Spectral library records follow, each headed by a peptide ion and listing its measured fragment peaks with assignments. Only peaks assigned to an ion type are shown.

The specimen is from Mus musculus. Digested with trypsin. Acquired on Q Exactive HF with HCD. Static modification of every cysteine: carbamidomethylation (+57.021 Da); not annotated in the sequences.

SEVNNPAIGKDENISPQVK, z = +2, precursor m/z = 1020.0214
	129.102[52%] (y1-H2O+)
	130.086[12%] (y1-NH3+)
	147.112[45%] (y1+)
	217.081[43%] (b2+)
	246.181[27%] (y2+)
	471.292[100%] (y4+)
	558.323[42%] (y5+)
	748.404[28%] (y14++)
	1011.500[13%] (precursor-NH3++)
	1029.520[18%] (y9+)
	1214.645[56%] (y11+)
Conf.: 99%